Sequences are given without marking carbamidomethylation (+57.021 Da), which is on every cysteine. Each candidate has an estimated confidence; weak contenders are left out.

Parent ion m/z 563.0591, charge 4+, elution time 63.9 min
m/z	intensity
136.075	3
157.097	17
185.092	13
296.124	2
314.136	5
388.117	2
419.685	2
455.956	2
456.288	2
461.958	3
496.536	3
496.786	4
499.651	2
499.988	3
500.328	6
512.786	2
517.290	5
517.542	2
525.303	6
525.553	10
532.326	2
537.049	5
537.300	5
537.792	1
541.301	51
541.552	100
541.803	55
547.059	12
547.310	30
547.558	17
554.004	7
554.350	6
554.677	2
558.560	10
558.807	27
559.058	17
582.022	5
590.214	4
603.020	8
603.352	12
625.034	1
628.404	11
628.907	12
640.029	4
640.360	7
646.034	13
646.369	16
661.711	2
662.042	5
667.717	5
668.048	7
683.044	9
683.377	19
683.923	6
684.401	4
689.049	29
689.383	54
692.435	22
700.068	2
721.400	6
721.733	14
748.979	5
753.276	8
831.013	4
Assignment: SPEEM(ox)YIQQKVRVLLMLR - confident, 99%
Molecular formula: C99H169N27O28S2 | Calculated mass: 2248.2072 Da | Error: +0.1 ppm | Share of listed intensity explained: 82% | Bond coverage: 10 of 17 | Protein's organism: Homo sapiens
Assigned peaks:
y4: 532.33
y8++: 500.33
y10++: 628.40
y11++: 692.44
y11+++: 461.96
y12++: 748.98
y12+++: 499.65
y13+++: 554.00
y14+++: 603.02
y15+++: 646.03
y16+++: 689.05
y17+++: 721.40
y17++++: 541.30
b2: 185.09
b3: 314.14
b5: 590.21
b6: 753.28
y11-NH3++: 683.92
b3-H2O: 296.12
a2: 157.10
parent-CH4SO++++: 547.06
parent-H2O++++: 558.56
parent-NH3++++: 558.81
imm Y: 136.08
y12+++ 13C: 499.99
y17++++ 13C: 541.55
y17++++ 13C2: 541.80
parent-CH4SO++++ 13C: 547.31
parent-CH4SO++++ 13C2: 547.56
parent-NH3++++ 13C: 559.06
y14+++ 13C: 603.35
y10++ 13C: 628.91
y15+++ 13C: 646.37
y16+++ 13C: 689.38
y17+++ 13C: 721.73

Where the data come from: Derived from Homo sapiens. Digestion enzyme: trypsin. Fragmented by HCD.